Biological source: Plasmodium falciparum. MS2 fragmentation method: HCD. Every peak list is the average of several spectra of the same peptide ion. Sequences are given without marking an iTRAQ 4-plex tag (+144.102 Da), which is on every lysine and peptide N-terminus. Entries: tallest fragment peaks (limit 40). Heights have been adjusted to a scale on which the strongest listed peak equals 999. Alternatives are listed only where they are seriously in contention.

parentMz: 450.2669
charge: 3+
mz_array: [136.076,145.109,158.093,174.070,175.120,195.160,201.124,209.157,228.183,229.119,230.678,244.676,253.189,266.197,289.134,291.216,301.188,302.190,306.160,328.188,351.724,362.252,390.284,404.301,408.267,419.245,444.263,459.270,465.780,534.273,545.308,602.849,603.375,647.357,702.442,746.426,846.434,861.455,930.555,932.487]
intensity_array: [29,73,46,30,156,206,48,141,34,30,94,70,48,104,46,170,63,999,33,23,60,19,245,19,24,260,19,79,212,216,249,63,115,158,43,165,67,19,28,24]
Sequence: KADVLDLMR 0.99
Chemical formula: C53[13C]6H105N15[15N]2O16S
Monoisotopic mass: 1347.7788 Da
Stretches of unproven order: none
Fragment matches:
y1	175.12
y2	306.16
y3	419.25
y4	534.27
y5	647.36
y6	746.43
y7	861.46
y8	932.49
b1^2+	209.16
b2^2+	244.68
b3	603.38
b3^2+	302.19
b4	702.44
b4^2+	351.72
b5^2+	408.27
b6	930.56
b6^2+	465.78
y1-NH3	158.09
y2-NH3	289.13
prec-H2O^3+	444.26
int. LD-CO	201.12
int. LD	229.12
int. DVL	328.19
tag ion	145.11